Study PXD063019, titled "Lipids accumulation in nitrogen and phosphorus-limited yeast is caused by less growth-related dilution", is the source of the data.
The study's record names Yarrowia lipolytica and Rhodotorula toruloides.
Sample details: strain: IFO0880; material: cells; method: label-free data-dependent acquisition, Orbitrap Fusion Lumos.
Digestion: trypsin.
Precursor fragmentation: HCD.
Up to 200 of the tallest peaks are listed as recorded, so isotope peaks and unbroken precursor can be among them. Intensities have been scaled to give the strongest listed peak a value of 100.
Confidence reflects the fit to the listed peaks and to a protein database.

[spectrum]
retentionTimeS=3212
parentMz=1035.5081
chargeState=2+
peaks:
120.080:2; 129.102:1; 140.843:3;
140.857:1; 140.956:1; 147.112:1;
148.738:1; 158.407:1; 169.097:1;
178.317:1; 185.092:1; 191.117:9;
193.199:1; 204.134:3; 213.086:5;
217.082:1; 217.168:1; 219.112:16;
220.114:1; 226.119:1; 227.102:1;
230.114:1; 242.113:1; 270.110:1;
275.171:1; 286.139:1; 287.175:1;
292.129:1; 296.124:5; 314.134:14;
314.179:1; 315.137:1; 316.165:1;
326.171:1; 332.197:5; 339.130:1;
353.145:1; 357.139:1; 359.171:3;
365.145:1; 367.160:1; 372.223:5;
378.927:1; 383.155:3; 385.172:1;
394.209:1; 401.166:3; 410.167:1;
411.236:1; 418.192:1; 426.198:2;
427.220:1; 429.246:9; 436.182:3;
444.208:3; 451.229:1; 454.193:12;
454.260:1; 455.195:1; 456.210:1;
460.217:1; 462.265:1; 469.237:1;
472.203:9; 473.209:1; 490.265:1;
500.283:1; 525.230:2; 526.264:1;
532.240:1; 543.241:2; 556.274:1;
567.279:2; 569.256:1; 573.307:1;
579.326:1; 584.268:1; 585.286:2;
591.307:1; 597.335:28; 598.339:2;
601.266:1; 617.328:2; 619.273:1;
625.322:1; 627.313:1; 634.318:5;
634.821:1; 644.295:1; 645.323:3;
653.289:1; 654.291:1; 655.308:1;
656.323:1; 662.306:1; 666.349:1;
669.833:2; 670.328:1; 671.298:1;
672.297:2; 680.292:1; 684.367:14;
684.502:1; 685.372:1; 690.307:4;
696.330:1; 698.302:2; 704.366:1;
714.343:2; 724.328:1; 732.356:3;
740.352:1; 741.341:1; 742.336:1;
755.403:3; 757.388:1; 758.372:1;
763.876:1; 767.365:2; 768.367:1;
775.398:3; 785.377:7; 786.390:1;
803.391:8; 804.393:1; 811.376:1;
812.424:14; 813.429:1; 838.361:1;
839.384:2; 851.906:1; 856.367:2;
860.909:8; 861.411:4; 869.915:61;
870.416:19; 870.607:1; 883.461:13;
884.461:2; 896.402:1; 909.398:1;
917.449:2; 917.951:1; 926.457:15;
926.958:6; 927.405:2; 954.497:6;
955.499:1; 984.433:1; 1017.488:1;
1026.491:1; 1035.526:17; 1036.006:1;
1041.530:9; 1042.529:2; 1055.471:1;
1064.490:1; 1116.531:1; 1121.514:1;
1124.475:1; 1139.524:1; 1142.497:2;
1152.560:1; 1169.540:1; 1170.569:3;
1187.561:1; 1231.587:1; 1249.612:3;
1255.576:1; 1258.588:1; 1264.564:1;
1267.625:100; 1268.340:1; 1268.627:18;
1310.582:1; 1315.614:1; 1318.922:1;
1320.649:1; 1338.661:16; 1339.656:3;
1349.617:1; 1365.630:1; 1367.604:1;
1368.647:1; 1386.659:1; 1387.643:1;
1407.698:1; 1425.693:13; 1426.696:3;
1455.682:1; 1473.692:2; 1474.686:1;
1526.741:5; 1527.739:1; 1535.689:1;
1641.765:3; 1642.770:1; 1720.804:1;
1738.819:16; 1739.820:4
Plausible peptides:
1) AFLPDTSAPESAAGASPAGPAGK (secure, 99%)
PTMs: none
Chemical formula: C90H140N24O32
Error: -2.4 ppm
Source protein: BY PROTMAP: gi|472588572|gb|EMS26044.1| paired amphipathic helix protein Sin3a [Rhodosporidium toruloides NP11] gi|647396361|emb|CDR38474.1| RHTO0S03e09912g1_1 [Rhodosporidium toruloides] (FGENESH: predicted gene_1.462, A0A0K3CBT2)
Position in protein: 427-449
Species: Rhodotorula toruloides
Order not fixed by the main ion series: A1-F2
Fragment assignments: 1267.625 y15 | 869.915 y20++ | 597.335 y7 | 870.416 y20++ M+1 | 1268.627 y15 M+1 | 1338.661 y16 | 219.112 b2 | 1738.819 y20 | 926.457 y21++ | 314.134 int PDT | 812.424 y10 | 684.367 y8 | 883.461 y11 | 1425.693 y17 | 429.246 b4 | 472.203 int PDTSA | 1041.530 y13 | 191.117 a2 | 860.909 y20-H2O++ | 803.391 b8 | 785.377 b8-H2O | 954.497 y12 | 926.958 y21++ M+1 | 634.318 y15++ | 372.223 y4 | 1526.741 y18 | 332.197 b3 | 296.124 int PDT-H2O | 213.086 int PD | 1739.820 y20 M+1 | 861.411 y20-H2O++ M+1 | 755.403 y9 | 1339.656 y16 M+1 | 1641.765 b18 | 1426.696 y17 M+1 | 1170.569 y14 | 775.398 a8 | 1249.612 y15-H2O | 401.166 int PDTS | 732.356 b7 | 645.323 b6 | 204.134 y2 | 714.343 b7-H2O | 120.080 imm(F) | 598.339 y7 M+1 | 669.833 y16++ | 917.449 y21-H2O++ | 884.461 y11 M+1 | 1473.692 b16 | 1042.529 y13 M+1 | 617.328 a6 | 813.429 y10 M+1 | 500.283 y6 | 1258.588 b13 | 685.372 y8 M+1 | 627.313 b6-H2O | 385.172 int SAPE | 804.393 b8 M+1 | 1527.739 y18 M+1 | 1386.659 b15 | 1187.561 b12 | 1169.540 b12-H2O | 326.171 int LPD | 1720.804 y20-H2O | 955.499 y12 M+1 | 230.114 int SAA | 227.102 int PE | 456.210 int PESAA | 427.220 int LPDT | 917.951 y21-H2O++ M+1 | 763.876 y18++ | 217.082 int DT | 147.112 y1 | 1642.770 b18 M+1 | 634.821 y15++ M+1 | 394.209 int PAGPA | 226.119 int PAG | 569.256 int PDTSAP | 469.237 y12-NH3++ | 1368.647 b15-H2O | 473.209 int PDTSA M+1 | 1455.682 b16-H2O | 451.229 int PAGPAG | 169.097 int AP | 666.349 y8-H2O | 220.114 b2 M+1 | 275.171 y3 | 185.092 int SP | 411.236 b4-H2O | 1152.560 y14-H2O | 129.102 y1-H2O | 315.137 int PDT M+1 | 1474.686 b16 M+1 | 1320.649 y16-H2O | 1315.614 b14 | 526.264 b5-H2O